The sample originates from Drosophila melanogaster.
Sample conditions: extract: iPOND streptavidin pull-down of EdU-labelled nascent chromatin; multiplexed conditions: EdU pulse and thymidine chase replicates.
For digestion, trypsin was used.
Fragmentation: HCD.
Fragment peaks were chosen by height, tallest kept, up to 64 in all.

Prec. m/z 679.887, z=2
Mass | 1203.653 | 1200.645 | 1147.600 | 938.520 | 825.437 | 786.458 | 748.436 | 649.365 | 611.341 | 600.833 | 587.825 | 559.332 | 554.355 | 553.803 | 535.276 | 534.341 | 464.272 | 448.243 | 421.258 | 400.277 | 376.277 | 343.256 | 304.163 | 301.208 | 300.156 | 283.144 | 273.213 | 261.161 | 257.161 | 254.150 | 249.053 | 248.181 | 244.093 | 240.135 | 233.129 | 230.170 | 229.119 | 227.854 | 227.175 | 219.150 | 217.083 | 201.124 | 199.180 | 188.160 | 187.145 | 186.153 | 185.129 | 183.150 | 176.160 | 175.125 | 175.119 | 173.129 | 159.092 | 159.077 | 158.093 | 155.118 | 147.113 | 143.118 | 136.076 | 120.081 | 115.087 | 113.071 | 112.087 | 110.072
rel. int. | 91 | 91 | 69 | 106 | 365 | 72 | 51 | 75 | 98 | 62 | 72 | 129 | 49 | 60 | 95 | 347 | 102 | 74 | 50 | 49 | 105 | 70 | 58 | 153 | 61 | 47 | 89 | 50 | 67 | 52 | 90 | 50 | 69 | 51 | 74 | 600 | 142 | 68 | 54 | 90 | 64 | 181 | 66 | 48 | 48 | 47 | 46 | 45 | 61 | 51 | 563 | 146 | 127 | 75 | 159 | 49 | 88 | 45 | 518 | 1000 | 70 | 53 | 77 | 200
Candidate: [+229.1629]-AYFVDLFVR
Estimated confidence: 99%
PTMs: a TMT 6/10/11-plex tag on the N-terminus | Elemental formula: C64[13C]4H100N13[15N]O15 | Theoretical neutral mass: 1357.7597 Da | Intensity explained: 60% | Bond coverage: 7 of 8 | Protein: N-alpha-acetyltransferase 20 (Naa20A, M9PI14) | Order taken from the database: F7-V8
Fragment annotation: 112.087 (imm. R-NH3); 120.081 (imm. F); 136.076 (imm. Y); 158.093 (y1-NH3); 175.119 (y1); 201.124 (int DL-CO); 229.119 (int DL); 230.170 (intact tag); 257.161 (y2-NH3); 261.161 (int LF); 273.213 (a1); 301.208 (b1); 421.258 (y3); 464.272 (b2); 534.341 (y4); 611.341 (b3); 649.365 (y5); 748.436 (y6); 825.437 (b5); 938.520 (b6)